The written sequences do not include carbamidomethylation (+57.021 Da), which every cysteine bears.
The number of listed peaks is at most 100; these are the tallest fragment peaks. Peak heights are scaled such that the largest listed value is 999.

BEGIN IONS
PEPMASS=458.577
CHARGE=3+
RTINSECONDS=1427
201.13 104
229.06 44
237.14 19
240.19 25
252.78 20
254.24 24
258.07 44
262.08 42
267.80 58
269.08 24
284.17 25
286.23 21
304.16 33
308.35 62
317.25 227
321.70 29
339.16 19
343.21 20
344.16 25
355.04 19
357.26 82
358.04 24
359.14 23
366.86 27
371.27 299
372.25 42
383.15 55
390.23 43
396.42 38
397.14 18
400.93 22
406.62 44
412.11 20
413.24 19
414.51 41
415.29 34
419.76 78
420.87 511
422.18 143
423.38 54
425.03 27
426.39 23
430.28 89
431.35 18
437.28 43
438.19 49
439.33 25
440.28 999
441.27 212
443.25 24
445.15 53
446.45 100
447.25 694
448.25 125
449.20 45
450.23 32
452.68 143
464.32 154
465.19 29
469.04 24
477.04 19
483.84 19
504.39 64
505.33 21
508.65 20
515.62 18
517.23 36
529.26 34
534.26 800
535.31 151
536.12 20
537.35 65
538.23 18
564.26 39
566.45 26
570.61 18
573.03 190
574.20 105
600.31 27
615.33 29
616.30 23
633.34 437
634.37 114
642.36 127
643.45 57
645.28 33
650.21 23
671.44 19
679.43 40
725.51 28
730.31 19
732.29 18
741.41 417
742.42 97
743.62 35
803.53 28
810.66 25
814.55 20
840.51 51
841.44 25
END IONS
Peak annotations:
262.08: y2
390.23: y3
447.25: y4
534.26: y5
633.34: y6
317.25: y6++
529.26: b5
642.36: b6
741.41: b7
371.27: b7++
840.51: b8
420.87: b8++
464.32: b9++
430.28: y4-NH3
452.68: parent-H2O+++
431.35: y4-NH3 M+1
448.25: y4 M+1
535.31: y5 M+1
634.37: y6 M+1
643.45: b6 M+1
742.42: b7 M+1
841.44: b8 M+1
Match: N[Deamidated]GRAEIVVSGQSR
Confidence in the match: probable, 95%
Alternatives: n/a
Mods: deamidation on N1; Monoisotopic mass: 1372.7059 Da; Intensity explained: 53%; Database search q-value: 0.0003; Protein: Probable endolytic peptidoglycan transglycosylase RlpA (rlpA, U1FE69); Location: 454-466; Taxon: Cutibacterium granulosum; Observed mass: 1372.709 Da

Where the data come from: Biological source: Cutibacterium granulosum DSM 20700. Digestion protease: trypsin. Instrument: Orbitrap Fusion Lumos; fragmentation: CID. Fragments were measured at unit resolution, so match them within 0.5 m/z.